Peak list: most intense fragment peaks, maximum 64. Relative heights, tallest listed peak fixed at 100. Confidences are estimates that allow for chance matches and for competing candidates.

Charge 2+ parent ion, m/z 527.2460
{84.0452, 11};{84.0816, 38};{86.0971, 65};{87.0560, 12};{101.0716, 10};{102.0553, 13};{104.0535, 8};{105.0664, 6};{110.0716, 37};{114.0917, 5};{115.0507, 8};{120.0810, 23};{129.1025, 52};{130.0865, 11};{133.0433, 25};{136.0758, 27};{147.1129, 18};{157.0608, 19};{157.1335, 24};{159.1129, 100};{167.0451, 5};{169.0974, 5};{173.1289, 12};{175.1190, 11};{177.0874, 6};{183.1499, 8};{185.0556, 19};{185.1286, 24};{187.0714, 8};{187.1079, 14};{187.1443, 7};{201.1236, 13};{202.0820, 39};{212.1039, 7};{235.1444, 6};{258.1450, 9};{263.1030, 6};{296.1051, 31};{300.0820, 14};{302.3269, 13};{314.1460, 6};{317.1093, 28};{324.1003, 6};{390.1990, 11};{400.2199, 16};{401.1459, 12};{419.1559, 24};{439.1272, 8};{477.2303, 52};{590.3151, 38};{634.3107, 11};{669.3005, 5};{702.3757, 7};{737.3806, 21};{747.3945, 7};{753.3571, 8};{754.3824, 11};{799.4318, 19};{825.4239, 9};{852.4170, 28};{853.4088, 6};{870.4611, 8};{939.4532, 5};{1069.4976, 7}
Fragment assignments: 84.0452 -> immonium E-18, 84.0816 -> immonium K-17, 86.0971 -> immonium L/I, 87.0560 -> immonium N, 102.0553 -> immonium E, 120.0810 -> immonium F, 129.1025 -> y(1)-18, 130.0865 -> y(1)-17, 147.1129 -> y(1), 185.0556 -> b(2)-17, 202.0820 -> b(2), 258.1450 -> y(2)-18, 300.0820 -> b(3)-17, 317.1093 -> b(3), 390.1990 -> y(3), 477.2303 -> y(4), 590.3151 -> y(5), 737.3806 -> y(6), 852.4170 -> y(7)
Assignment: SNDFLSNEK, probability 99%
Modified residues: none
Chemical formula: C44H68N12O18
Precursor error: -0.0 ppm

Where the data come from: Sample source (organism): Giardia duodenalis assemblage B. Sample details: strain: WBC6; material: trophozoites; genotype: wild type (untransfected); medium: modified TYI-S-33. The digest was prepared with trypsin. Fragmentation was carried out by HCD, with Q Exactive HF as the instrument.